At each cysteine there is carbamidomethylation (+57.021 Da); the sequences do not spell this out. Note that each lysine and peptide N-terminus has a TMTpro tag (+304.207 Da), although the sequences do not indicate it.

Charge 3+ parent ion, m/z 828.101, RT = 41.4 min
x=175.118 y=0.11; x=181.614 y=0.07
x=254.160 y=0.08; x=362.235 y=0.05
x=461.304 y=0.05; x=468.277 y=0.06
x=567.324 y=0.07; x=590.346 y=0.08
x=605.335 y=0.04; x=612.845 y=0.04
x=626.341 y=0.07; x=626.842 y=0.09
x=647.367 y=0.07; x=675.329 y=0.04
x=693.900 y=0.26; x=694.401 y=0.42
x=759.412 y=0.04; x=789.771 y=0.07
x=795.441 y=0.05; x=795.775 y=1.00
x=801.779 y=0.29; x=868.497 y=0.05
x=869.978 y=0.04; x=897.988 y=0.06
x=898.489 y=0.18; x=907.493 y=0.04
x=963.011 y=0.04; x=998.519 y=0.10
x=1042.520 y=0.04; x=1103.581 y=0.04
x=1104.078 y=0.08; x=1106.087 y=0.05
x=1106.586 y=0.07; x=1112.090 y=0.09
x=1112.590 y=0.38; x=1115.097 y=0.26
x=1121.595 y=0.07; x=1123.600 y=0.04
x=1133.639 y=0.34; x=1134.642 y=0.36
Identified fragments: 175.118 y1 +R | 868.497 y7 | 1133.639 y10 +PPA | 567.324 y10^2 | 693.900 y12^2 +PR | 362.235 b1 +G | 461.304 b2 +V | 590.346 b3 +E | 647.367 b4 +G | 675.329 b10^2 | 897.988 y17-H3PO4^2 | 998.519 b8-H3PO4 | 626.341 b10-H3PO4^2 | 795.441 parent-H3PO4^3 | 626.842 b10-H3PO4^2 iso1 | 694.401 y12^2 iso1 | 1134.642 y10 iso1
Proposed sequence: GVEGPQGS[Phospho]PRPPAPIQQLNR [highly likely, 90%]
Monoisotopic mass: 2481.2814 Da
Share of listed intensity explained: 42%
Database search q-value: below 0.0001
Observed mass: 2481.281 Da
Residues whose order the peaks leave open: P5-S8, P9-R10, P11-A13, P14-N19

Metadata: The sample is from Homo sapiens. Conditions of this sample: strain: RPE1; material: cells; tmt mix: wild type and Cdh1 mutant, barasertib and untreated. Protease for the digest: trypsin. Fragmentation by HCD; spectra measured on Orbitrap Eclipse.